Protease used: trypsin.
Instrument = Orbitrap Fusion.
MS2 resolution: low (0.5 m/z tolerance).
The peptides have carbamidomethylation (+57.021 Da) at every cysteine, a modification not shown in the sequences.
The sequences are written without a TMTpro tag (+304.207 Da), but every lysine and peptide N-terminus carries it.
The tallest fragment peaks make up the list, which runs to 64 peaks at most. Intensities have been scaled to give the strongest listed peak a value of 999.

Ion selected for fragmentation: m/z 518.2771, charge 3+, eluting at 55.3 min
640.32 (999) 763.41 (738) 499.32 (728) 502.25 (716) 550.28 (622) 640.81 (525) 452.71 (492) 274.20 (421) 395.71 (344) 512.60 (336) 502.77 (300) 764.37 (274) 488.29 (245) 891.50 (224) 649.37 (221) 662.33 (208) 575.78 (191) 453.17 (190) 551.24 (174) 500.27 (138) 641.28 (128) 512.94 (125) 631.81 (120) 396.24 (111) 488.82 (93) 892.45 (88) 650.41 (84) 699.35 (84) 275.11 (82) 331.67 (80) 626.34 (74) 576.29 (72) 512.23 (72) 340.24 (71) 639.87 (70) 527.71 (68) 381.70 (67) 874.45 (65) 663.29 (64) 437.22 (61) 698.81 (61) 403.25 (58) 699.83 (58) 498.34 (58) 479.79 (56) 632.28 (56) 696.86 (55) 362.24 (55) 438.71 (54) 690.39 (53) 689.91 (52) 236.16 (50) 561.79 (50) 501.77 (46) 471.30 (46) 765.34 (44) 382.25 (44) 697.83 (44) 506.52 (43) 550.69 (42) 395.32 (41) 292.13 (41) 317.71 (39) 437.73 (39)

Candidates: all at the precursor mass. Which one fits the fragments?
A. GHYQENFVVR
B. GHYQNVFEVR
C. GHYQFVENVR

B (GHYQNVFEVR).

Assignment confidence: 0.99
Identified fragments:
274.20  y2
331.67  b3^2+
362.24  b1
382.25  y6^2+
395.71  b4^2+
403.25  y3
452.71  b5^2+
471.30  a2
499.32  b2
500.27  b2 isotope
502.25  b6^2+
512.60  p-18^3+
527.71  y8^2+
550.28  y4
575.78  b7^2+
631.81  b8-17^2+ or b8-18^2+
640.32  b8^2+
649.37  y5
650.41  y5 isotope
662.33  b3
663.29  b3 isotope
689.91  b9^2+
763.41  y6
764.37  y6 isotope
874.45  y7-17
891.50  y7
892.45  y7 isotope